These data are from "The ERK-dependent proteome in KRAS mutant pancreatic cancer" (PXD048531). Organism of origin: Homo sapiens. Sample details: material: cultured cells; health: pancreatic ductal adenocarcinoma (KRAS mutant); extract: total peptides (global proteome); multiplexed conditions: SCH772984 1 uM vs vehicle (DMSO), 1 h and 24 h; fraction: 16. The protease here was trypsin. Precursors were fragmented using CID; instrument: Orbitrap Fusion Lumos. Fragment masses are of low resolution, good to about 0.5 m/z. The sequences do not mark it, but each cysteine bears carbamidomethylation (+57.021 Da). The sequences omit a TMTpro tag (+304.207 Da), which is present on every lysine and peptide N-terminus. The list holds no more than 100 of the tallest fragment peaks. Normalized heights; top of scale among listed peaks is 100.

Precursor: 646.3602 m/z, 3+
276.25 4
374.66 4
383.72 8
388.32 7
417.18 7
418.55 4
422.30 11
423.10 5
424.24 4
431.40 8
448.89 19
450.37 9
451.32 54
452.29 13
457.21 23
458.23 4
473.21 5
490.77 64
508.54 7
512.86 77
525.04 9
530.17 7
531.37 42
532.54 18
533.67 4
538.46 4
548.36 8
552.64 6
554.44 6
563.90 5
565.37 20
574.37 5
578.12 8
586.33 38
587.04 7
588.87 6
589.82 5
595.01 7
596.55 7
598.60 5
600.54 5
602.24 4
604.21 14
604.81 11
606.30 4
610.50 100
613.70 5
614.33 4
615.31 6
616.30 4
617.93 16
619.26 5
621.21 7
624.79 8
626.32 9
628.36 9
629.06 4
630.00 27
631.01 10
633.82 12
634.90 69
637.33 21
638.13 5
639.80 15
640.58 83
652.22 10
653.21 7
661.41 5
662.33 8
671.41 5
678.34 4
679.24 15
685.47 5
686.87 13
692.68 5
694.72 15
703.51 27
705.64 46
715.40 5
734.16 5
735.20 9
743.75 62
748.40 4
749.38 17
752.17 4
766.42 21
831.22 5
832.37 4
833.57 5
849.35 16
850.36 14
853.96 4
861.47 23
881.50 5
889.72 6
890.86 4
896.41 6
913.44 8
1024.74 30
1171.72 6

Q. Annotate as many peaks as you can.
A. y1 +K = 451.32, y2 +N = 565.37, y4 +SN = 766.42, y5 +F = 913.44, y5++ = 457.21, y9++ = 703.51, b5 = 861.47, b6++ +Y = 512.86, b7++ +F = 586.33, b9++ +SN = 686.87, b10++ +N = 743.75, y2-NH3 = 548.36, y3-NH3 = 662.33, y4-NH3 = 749.38, b5-H2O++ = 422.30, b8++ or y8-H2O++ = 630.00, precursor-H2O+++ = 640.58, y1 13C = 452.29

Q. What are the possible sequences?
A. NLESLYFSNNK [high]

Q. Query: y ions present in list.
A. y1, y2, y4, y5 and y9.

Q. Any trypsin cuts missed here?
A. No.